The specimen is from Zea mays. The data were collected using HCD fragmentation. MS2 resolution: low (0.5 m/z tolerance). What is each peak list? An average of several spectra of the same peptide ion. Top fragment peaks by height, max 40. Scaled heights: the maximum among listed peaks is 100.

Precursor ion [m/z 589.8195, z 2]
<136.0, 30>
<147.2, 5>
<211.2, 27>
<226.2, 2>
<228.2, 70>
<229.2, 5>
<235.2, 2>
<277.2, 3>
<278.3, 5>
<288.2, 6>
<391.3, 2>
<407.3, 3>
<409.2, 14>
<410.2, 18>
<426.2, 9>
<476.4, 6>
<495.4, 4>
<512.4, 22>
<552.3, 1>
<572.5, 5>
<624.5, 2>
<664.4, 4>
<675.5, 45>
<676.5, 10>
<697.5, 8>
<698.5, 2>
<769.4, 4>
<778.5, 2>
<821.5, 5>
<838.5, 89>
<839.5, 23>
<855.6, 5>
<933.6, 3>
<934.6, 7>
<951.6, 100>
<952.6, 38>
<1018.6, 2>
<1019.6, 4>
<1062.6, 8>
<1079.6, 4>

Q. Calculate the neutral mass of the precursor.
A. It is 1177.624 Da, since (m/z − 1.00728) × 2 gives that value.

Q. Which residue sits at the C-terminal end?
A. Residue: arginine (R).

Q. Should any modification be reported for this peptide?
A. Modifications to report: none.

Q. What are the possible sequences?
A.
1. VQIYYSHLR (confidence 0.99)

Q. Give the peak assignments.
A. y2 at 288.2 | y4 at 512.4 | y5 at 675.5 | y6 at 838.5 | y7 at 951.6 | y8 at 1079.6 | b2 at 228.2 | y3-H2O at 407.3 | y4-NH3 at 495.4 | y6-NH3 at 821.5 | y7-H2O at 933.6 | y7-NH3 at 934.6 | y8-NH3 at 1062.6 | b2-NH3 at 211.2 | immonium Y at 136.0 | y5 isotope at 676.5 | y6 isotope at 839.5 | y7 isotope at 952.6

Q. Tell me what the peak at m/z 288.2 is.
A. It is y2 at m/z 288.2: the last 2 residues (LR), charge 1+.

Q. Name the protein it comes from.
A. Protein IN2-1 (IN2-1, P49248), residues 190 to 198.

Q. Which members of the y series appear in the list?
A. y2, y4, y5, y6, y7 and y8.

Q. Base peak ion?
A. The ion at m/z 951.6 is y7, corresponding to the last 7 residues (IYYSHLR), charge 1+.